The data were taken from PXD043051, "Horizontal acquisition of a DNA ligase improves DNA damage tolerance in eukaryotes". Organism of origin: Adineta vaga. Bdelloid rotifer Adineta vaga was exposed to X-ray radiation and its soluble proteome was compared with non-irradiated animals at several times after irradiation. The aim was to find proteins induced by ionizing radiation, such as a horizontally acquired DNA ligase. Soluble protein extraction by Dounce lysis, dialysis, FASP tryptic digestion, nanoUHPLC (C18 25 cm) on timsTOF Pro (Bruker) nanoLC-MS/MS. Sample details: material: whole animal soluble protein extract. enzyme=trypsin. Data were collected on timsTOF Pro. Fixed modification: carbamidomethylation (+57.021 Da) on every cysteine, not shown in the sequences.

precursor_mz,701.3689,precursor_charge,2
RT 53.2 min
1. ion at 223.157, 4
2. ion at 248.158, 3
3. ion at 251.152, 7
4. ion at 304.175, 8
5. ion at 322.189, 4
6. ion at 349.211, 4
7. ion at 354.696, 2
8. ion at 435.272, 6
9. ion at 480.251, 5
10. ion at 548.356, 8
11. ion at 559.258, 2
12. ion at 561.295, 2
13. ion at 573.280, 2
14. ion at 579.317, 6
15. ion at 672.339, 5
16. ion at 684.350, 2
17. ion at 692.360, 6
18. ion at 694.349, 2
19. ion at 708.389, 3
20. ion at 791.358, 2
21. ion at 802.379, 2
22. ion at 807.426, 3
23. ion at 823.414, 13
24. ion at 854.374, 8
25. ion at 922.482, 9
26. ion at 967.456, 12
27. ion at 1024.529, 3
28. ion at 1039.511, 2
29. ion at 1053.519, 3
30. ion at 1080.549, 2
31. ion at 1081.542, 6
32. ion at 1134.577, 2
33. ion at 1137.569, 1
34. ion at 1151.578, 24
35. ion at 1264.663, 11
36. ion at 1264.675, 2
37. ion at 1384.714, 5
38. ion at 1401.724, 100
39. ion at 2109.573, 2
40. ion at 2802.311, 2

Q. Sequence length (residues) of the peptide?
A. Number of residues: 12.

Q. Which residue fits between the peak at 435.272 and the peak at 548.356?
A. The step is 113.084; leucine or isoleucine (L/I) has residue mass 113.084 and matches it.

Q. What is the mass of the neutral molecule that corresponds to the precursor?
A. The m/z less the proton mass (1.00728), all multiplied by 2, is 1400.723 Da.

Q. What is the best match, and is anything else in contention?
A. HLALLCDVMTTK
Estimated confidence: 0.99
Other contenders: -

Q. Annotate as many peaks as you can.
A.
| m/z | ion |
|---|---|
| 248.158 | y2 |
| 349.211 | y3 |
| 480.251 | y4 |
| 579.317 | y5 |
| 694.349 | y6 |
| 854.374 | y7 |
| 967.456 | y8 |
| 1080.549 | y9 |
| 1151.578 | y10 |
| 1264.663 | y11 |
| 251.152 | b2 |
| 322.189 | b3 |
| 435.272 | b4 |
| 548.356 | b5 |
| 708.389 | b6 |
| 354.696 | b6^2 |
| 823.414 | b7 |
| 922.482 | b8 |
| 1053.519 | b9 |
| 561.295 | y5-H2O |
| 304.175 | b3-H2O |
| 223.157 | a2 |
| 692.360 | prec-H2O^2 |
| 1401.724 | prec |